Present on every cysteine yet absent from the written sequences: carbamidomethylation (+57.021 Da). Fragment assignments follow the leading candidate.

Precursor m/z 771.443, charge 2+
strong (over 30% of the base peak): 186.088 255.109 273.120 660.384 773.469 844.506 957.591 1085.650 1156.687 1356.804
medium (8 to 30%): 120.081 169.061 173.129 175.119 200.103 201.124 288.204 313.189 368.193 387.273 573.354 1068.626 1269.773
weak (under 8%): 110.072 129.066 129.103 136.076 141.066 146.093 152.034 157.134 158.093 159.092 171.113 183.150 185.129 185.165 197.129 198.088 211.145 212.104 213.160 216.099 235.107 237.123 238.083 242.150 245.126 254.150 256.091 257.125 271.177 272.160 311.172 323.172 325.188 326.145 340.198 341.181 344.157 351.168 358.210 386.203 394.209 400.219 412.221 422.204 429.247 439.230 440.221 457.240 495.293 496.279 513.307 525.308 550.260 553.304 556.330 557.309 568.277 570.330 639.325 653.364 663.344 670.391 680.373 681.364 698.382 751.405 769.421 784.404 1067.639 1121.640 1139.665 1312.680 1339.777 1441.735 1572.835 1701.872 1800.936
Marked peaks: 844.506: y7, 1156.687: y10, 1085.650: y9, 957.591: y8, 773.469: y6, 660.384: y5, 255.109: b3-H2O, 186.088: b2, 1356.804: y12, 273.120: b3, 175.119: y1, 1269.773: y11, 573.354: y4, 169.061: b2-NH3, 201.124: int SL, 368.193: b4-H2O, 173.129: int SL-CO, 1068.626: y9-NH3, 288.204: y2, 200.103: int AQ, 313.189: int LAQ, 387.273: y3, 254.150: int SLA-H2O, 457.240: b5, 1067.639: y9-H2O, 272.160: int SLA, 1139.665: y10-NH3, 429.247: a5, 256.091: b3-NH3, 439.230: b5-H2O, 386.203: b4, 400.219: int QSLA, 159.092: W immonium, 185.129: int LA, 271.177: y2-NH3, 158.093: a2, 358.210: a4, 242.150: int QL, 568.277: b6-NH3, 157.134: int LA-CO, 698.382: b7, 751.405: b8-H2O, 245.126: a3, 681.364: b7-NH3, 1339.777: y12-NH3, 185.165: int VL-CO, 769.421: b8, 570.330: y10-NH3++, 216.099: int QS, 556.330: y4-NH3, 670.391: y12-NH3++, 680.373: b7-H2O, 198.088: int QS-H2O, 213.160: int VL
Proposed peptide: GQSLAQLALSWVLR (prob. 0.99)
Modifications: none
Calculated mass: 1540.8726 Da
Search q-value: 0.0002
From protein: L-glyceraldehyde 3-phosphate reductase (gpr2, A0ABY3Z027)
Protein positions: 278-291

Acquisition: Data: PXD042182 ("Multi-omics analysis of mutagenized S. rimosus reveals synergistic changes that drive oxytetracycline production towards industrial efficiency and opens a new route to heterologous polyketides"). The material is from Streptomyces rimosus subsp. rimosus. Proteolysis: trypsin. Instrument | Q Exactive HF. Multiply charged fragments may be listed at their singly charged m/z, since the data were charge-deconvoluted.